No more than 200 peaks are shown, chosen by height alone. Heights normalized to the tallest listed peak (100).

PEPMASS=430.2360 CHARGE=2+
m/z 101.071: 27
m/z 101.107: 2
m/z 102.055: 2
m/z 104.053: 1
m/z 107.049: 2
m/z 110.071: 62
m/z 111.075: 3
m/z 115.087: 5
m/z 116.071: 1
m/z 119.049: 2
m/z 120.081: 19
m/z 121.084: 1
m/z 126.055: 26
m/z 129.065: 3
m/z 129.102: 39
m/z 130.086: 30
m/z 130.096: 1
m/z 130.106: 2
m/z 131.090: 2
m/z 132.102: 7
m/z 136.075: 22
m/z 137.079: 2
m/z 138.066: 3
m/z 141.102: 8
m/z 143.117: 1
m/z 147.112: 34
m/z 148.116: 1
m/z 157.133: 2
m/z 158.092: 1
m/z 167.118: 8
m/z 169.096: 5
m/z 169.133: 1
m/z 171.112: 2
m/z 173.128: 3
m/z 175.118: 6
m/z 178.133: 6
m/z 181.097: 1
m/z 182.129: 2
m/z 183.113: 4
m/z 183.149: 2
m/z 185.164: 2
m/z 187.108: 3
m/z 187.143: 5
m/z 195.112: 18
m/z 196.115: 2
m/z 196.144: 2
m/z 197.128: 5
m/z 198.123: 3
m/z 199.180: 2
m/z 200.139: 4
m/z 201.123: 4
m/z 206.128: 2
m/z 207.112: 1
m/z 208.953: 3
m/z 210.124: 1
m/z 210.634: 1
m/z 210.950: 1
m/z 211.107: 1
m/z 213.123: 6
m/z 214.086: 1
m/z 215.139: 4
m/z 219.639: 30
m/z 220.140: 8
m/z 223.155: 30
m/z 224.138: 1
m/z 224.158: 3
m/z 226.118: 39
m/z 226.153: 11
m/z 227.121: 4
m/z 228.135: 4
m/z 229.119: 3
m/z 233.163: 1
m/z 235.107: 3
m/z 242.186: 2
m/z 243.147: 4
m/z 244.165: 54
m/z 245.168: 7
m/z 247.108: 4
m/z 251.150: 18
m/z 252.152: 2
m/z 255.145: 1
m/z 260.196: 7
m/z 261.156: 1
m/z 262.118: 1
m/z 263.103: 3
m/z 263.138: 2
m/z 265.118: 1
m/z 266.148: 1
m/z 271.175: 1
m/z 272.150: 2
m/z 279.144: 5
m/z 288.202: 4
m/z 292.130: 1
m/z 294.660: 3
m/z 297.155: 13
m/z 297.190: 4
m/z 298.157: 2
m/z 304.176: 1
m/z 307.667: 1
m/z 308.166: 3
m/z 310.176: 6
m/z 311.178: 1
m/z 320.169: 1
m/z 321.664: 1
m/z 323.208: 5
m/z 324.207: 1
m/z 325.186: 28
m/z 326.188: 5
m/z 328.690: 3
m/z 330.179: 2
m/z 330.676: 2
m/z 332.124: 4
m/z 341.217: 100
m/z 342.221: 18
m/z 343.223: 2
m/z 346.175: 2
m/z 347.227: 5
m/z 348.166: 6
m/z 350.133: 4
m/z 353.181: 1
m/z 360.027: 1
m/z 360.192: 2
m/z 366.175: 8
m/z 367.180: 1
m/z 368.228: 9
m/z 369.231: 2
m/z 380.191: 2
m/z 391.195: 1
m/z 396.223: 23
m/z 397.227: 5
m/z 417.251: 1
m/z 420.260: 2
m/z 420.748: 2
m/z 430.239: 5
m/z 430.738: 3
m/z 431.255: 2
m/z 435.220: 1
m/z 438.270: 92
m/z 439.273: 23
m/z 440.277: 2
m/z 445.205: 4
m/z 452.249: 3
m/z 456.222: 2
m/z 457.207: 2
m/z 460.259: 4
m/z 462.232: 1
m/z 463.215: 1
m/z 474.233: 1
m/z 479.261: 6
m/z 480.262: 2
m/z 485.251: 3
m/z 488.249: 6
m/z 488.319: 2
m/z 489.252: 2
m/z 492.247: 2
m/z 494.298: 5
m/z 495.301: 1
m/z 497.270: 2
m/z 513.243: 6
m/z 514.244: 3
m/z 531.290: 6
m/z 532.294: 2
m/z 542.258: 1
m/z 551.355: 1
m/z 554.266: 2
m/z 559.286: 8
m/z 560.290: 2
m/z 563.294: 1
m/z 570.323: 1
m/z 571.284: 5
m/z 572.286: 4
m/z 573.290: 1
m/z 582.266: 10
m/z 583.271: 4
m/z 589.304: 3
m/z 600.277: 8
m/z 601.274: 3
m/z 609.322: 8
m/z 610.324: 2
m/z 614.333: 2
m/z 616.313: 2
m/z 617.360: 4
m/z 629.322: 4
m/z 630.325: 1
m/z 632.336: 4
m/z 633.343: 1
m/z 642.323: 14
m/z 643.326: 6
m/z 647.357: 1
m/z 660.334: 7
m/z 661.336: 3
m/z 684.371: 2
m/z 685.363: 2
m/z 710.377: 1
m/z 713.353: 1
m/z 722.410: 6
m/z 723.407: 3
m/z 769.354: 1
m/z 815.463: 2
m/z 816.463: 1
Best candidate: HIDFSLK (99%)
Modifications: none
Formula: C40H62N10O11
Monoisotopic mass: 858.4600 Da
Precursor mass error: -2.9 ppm
Explained intensity: 28%
Backbone bonds with an ion: 6 of 6
From protein: Small ribosomal subunit protein uS4 (RpS9, P55935)
Taxon: Drosophila melanogaster
Precursor neutral mass: 858.457 Da
Residues whose order the peaks leave open: none
Assigned peaks:
immonium K	101.107
immonium H	110.071
immonium H 13C	111.075
immonium F	120.081
immonium F 13C	121.084
y1-H2O	129.102
y1-NH3	130.086
y1-H2O 13C	130.106
y1-NH3 13C	131.090
y1	147.112
y1 13C	148.116
a2	223.155
a2 13C	224.158
y2-H2O	242.186
b2	251.150
b2 13C	252.152
y2	260.196
internal DFS-H2O	332.124
y3	347.227
b3-H2O	348.166
internal DFS	350.133
b3	366.175
b3 13C	367.180
p^2	430.239
p^2 13C	430.738
internal IDFS	463.215
a4	485.251
y4	494.298
y4 13C	495.301
b4	513.243
b4 13C	514.244
a5	572.286
a5 13C	573.290
b5-H2O	582.266
b5-H2O 13C	583.271
b5	600.277
b5 13C	601.274
y5	609.322
y5 13C	610.324
a6	685.363
b6	713.353
y6	722.410
y6 13C	723.407

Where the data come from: Source species: Drosophila melanogaster. Proteins were proteolysed with trypsin. Note that the data were acquired on Q Exactive with HCD fragmentation.